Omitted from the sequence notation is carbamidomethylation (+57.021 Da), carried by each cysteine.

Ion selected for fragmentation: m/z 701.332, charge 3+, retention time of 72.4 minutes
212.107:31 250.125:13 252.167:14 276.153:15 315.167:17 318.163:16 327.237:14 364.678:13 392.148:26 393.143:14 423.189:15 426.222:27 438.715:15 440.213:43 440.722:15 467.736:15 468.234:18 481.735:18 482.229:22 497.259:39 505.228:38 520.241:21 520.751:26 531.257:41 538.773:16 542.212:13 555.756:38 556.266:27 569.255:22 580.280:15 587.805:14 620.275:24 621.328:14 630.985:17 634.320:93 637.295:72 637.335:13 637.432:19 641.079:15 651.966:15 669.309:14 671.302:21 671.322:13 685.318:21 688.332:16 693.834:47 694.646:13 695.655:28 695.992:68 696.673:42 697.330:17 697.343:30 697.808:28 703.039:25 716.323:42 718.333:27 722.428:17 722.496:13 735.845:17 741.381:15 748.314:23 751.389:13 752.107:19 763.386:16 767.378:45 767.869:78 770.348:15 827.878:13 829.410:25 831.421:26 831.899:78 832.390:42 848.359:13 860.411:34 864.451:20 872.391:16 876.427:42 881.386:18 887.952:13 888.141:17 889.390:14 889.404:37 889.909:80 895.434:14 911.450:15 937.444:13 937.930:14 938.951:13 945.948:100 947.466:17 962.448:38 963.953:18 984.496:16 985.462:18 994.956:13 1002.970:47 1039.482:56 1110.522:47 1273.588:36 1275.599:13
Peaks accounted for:
426.222 y3 +NHR
497.259 y4 +A
876.427 y7 +NHQ
438.715 y7 2+
1039.482 y8 +Y
520.241 y8 2+
1110.522 y9 +A
555.756 y9 2+
1273.588 y10 +Y
637.295 y10 2+
693.834 y11 2+ +I
767.378 y12 2+ +F
831.899 y13 2+ +E
889.404 y14 2+ +D
945.948 y15 2+ +L
1002.970 y16 2+ +N
212.107 b2 +PN
440.213 b4 +LD
569.255 b5 +E
716.323 b6 +F
829.410 b7 +I
685.318 y11-NH3 2+
937.444 y15-NH3 2+
423.189 b4-NH3
688.332 a6
695.655 precursor-NH3 3+
392.148 int(DEF)
505.228 int(LDEF)
695.992 precursor-NH3 3+ 13C
Leading candidate: PNLDEFIYAYNHQANHR
Estimated confidence: probable, 95%
PTMs: none; Calculated monoisotopic mass: 2100.9766 Da; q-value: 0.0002

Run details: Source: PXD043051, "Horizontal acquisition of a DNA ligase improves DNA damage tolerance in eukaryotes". The sample was prepared from Adineta vaga. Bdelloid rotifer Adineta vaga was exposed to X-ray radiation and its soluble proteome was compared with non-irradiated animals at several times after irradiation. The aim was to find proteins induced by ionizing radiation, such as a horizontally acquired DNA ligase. The proteins underwent trypsin digestion. Measured on timsTOF Pro.